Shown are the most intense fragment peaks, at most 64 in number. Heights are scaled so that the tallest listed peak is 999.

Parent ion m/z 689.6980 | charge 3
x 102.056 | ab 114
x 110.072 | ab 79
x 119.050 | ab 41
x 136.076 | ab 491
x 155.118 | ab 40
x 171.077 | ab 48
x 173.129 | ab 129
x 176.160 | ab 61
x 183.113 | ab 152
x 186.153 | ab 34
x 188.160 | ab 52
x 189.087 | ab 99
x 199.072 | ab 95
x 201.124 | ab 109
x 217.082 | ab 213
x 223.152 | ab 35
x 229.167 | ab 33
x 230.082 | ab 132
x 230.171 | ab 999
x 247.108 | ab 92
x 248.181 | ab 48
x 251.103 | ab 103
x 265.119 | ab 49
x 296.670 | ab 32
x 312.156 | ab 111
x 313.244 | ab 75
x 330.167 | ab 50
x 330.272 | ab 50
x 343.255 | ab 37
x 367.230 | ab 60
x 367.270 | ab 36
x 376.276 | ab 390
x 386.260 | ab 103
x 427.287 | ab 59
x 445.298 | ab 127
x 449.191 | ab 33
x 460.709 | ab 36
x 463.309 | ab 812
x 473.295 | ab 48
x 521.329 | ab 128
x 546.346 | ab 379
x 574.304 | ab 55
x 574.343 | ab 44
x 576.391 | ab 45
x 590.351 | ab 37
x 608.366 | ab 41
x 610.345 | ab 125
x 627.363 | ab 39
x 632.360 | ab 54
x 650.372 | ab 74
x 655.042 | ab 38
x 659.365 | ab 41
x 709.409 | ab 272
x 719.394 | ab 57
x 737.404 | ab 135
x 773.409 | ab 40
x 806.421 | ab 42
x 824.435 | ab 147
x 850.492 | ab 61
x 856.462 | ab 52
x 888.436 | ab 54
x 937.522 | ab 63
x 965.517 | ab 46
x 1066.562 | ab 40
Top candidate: LSEYK(tmt)SELDYM(ox)SK(tmt)
Conf.: 0.99
Calculated mass: 2066.0648 Da; Bonds covered: 10 of 12; Source protein: Titin (Ttn, A2ASS6); Protein positions: 34004-34016; Observed mass: 2066.072 Da
What each peak is:
tag ion: 230.171
y2: 463.309
immonium Y: 136.076
y1: 376.276
y3-CH4SO: 546.346
y4-CH4SO: 709.409
b2-H2O: 183.113
y5-CH4SO: 824.435
internal SEYK(tmt): 737.404
a2: 173.129
y2-H2O: 445.298
y3: 610.345
immonium E: 102.056
b3-H2O: 312.156
b2: 201.124
internal EYK(tmt): 650.372
b6: 937.522
b5: 850.492
internal EYK(tmt)-H2O: 632.360
y5: 888.436
b3: 330.167
internal K(tmt)SE: 574.343
internal YK(tmt)S: 608.366
b7: 1066.562
y4: 773.409
internal YK(tmt)S-H2O: 590.351
y2-H2O^2: 223.152
y3-H2O^2: 296.670

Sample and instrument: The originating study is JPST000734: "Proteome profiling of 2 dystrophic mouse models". The sample was prepared from Mus musculus. Experimental condition: strain: C57BL/6 background; material: tibialis anterior muscle; health: mixed: healthy and Duchenne muscular dystrophy models; time: 80 weeks of age; multiplexed genotypes: wild type, mdx, mdx52 (3 mice each); fraction: IEF fraction 59. Digestion enzyme: trypsin. The measurements used Q Exactive as the mass spectrometer and HCD for fragmentation.